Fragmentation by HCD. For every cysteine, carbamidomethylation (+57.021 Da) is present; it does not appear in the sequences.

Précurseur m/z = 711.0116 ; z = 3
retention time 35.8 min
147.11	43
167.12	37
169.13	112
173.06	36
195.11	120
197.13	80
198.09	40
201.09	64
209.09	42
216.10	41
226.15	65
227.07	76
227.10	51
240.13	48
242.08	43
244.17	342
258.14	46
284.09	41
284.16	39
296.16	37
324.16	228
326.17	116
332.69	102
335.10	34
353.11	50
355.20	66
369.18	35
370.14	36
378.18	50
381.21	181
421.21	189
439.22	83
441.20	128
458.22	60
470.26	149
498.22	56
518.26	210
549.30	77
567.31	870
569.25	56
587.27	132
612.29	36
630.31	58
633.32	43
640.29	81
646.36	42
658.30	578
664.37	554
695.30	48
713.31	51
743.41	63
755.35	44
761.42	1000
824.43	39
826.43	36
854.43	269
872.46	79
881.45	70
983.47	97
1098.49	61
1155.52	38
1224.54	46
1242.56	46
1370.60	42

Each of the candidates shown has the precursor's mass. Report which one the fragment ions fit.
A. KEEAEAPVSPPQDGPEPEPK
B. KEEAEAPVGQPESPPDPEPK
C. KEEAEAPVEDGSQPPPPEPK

Candidate C. Matched b and y ions stand at 10 for A, 10 for B and 21 for C.

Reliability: very strong, 99%
Annotated peaks: y_1+ = 147.11; internal-PP-CO = 167.12; internal-PV-CO = 169.13; internal-DG = 173.06; internal-PP = 195.11; internal-PV = 197.13; internal-SQ-H2O = 198.09; internal-EA = 201.09; internal-PE-H2O = 209.09; internal-SQ = 216.10; y_2-H2O+ = 226.15; internal-PE = 227.10; b_2-H2O+ = 240.13; y_2+ = 244.17; b_2+ = 258.14; y_5++ = 284.16; internal-PPE = 324.16; internal-PVE = 326.17; y_6++ = 332.69; y_3-H2O+ = 355.20; b_3-H2O+ = 369.18; b_7++ = 378.18; y_7++ = 381.21; internal-PPPE = 421.21; b_4-NH3+ = 441.20; b_4+ = 458.22; y_4+ = 470.26; internal-PVEDG = 498.22; internal-PPPPE = 518.26; y_5-H2O+ = 549.30; y_5+ = 567.31; b_5+ = 587.27; a_6+ = 630.31; b_6-H2O+ = 640.29; y_6-H2O+ = 646.36; b_6+ = 658.30; y_6+ = 664.37; y_7-H2O+ = 743.41; b_7+ = 755.35; y_7+ = 761.42; a_8+ = 826.43; b_8+ = 854.43; y_8-NH3+ = 872.46; b_9+ = 983.47; b_10+ = 1098.49; b_11+ = 1155.52; b_12-H2O+ = 1224.54; b_12+ = 1242.56; b_13+ = 1370.60